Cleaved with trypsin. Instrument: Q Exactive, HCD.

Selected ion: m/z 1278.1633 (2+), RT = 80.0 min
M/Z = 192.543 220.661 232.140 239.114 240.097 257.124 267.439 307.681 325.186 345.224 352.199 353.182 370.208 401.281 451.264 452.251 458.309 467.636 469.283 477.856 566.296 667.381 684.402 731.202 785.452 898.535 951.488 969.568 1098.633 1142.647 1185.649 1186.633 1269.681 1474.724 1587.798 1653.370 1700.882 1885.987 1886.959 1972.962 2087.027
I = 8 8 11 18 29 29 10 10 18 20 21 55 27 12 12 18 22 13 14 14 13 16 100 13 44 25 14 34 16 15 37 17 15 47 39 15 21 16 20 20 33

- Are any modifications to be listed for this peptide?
  Yes, it bears carbamidomethylation on C11.

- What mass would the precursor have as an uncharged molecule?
  Taking the proton mass 1.00728 off the m/z and then multiplying by 2 gives 2554.312 Da.

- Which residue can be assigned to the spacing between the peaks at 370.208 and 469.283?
  Gap of 99.075 observed, consistent with residue mass 99.068 for valine (V).

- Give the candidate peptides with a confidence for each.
  QQLVNSGQLLC(+57.02)ESEALTPEILGR, probability 99%

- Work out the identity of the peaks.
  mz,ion
684.402,y6
353.182,b3-NH3
1474.724,y13
785.452,y7
1587.798,y14
1185.649,y11
969.568,y9
2087.027,y19
257.124,b2
240.097,b2-NH3
370.208,b3
898.535,y8
458.309,y4
1700.882,y15
352.199,b3-H2O
345.224,y3
452.251,b4-NH3
239.114,b2-H2O
1885.987,y17
1098.633,y10
667.381,y6-NH3
951.488,b9-NH3
469.283,b4
566.296,b5-NH3
451.264,b4-H2O
232.140,y2

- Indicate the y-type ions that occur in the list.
  y2, y3, y4, y6, y7, y8, y9, y10, y11, y13, y14, y15, y17 and y19.

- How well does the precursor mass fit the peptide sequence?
  m/z (calc) = 1278.1603; error = +2.3 ppm.

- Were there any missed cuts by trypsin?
  Missed sites: 0.

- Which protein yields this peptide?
  Pyrimidine-specific carbamoyl phosphate synthase-aspartate carbamoyl transferase (MMYC01_201865, A0A175WE74), residues 2135 to 2157 (shared; other genes: 1).